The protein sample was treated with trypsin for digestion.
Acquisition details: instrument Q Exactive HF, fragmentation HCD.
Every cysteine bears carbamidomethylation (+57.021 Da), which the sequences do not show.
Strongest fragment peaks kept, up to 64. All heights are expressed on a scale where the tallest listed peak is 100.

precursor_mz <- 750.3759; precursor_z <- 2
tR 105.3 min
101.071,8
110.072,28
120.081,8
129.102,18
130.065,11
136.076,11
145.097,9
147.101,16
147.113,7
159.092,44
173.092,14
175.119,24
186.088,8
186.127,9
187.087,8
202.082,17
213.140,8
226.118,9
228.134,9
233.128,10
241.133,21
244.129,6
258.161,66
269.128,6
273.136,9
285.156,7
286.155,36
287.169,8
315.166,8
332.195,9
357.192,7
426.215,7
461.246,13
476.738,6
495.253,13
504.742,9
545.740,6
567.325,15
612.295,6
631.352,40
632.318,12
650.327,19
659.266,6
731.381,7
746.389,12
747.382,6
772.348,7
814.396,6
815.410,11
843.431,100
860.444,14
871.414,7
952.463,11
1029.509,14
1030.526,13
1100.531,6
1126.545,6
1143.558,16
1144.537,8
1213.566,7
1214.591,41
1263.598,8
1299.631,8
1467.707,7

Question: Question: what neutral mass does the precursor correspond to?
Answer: 1498.737 Da, calculated as (m/z − 1.00728) × 2.

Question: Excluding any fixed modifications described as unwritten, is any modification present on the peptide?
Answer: No modification to report.

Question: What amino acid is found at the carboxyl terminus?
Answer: Arginine, written R.

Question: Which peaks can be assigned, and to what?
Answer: 175.12 y1 | 461.25 y4 | 631.35 y6 | 843.43 y8 | 1029.51 y9 | 1143.56 y10 | 1214.59 y11 | 286.16 b2 | 357.19 b3 | 258.16 a2 | 186.09 internal-AN | 228.13 internal-AVG | 285.16 internal-VAN | 101.07 immonium Q | 159.09 immonium W

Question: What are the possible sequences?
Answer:
* WVANWPDAVGQTR (99%)